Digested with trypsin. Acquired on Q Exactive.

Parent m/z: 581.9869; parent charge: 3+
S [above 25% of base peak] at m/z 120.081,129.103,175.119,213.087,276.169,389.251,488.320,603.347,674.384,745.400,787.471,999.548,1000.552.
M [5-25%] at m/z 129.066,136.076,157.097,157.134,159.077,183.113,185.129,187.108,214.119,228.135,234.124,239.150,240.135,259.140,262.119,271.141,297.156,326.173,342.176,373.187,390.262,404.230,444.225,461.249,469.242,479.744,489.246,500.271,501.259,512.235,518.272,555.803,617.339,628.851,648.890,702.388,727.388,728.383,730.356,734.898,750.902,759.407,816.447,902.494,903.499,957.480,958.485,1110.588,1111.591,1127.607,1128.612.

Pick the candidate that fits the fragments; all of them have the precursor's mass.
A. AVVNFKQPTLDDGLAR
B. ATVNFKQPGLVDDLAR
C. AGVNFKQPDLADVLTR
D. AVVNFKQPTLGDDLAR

C = AGVNFKQPDLADVLTR. Matching b and y ions: 2 for A, 1 for B, 18 for C and 2 for D.

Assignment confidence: 0.99
Peak labels:
120.081: imm F
129.066: b2
129.103: GV-CO internal
157.097: GV internal
157.134: LA-CO internal
175.119: y1
185.129: LA internal
213.087: PD internal
214.119: VN internal
228.135: b3
234.124: NF-CO internal
259.140: y2-NH3
262.119: NF internal
271.141: GVN internal
276.169: y2
326.173: PDL internal
342.176: b4
389.251: y3
404.230: FKQ internal
461.249: a5
469.242: KQPD internal
488.320: y4
489.246: b5
512.235: PDLAD internal
518.272: NFKQ internal
603.347: y5
617.339: b6
674.384: y6
727.388: b7-H2O
734.898: b14²⁺
745.400: b7
787.471: y7
902.494: y8
957.480: b9
999.548: y9
1110.588: y10-NH3
1111.591: y10-NH3 13C
1127.607: y10